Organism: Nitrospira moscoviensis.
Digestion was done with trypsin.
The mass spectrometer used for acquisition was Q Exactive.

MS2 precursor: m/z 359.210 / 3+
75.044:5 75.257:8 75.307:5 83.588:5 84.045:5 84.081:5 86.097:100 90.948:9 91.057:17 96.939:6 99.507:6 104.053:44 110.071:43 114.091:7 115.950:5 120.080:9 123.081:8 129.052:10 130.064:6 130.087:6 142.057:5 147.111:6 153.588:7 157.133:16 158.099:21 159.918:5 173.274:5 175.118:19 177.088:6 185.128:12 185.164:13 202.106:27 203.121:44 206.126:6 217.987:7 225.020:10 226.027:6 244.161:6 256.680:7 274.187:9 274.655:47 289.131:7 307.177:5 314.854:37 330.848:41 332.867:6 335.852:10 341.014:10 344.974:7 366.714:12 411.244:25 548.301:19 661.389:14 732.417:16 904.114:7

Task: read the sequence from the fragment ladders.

Precursor m/z 359.210 at 3+ works out to 1074.608 Da neutral mass.

y ions, from the C-terminus, starting at water plus a proton (19.018):
y1 175.118: +156.100 = R
y2 274.187: +99.069 = V
y3 411.244: +137.057 = H
y4 548.301: +137.057 = H
y5 661.389: +113.088 = L/I
y6 732.417: +71.028 = A
Subtracting the last y ion from MH+: 343.20 = a stretch of undetermined residues

Sequence with mass gaps: [gap 343.20]ALHHVR. Each L may be isoleucine.

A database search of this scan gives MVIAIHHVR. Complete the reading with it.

343.20 = MVI (calculated 343.193)
Whole peptide: calculated 1074.612 Da, measured 1074.608.

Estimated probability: 0.99
Peak annotations:
y1	175.118
y2	274.187
y3	411.244
y3++	206.126
y4	548.301
y4++	274.655
y5	661.389
y6	732.417
y6++	366.714
a2	203.121
int. IA-CO	157.133
int. IA	185.128
immonium L/I	86.097
immonium M	104.053
immonium H	110.071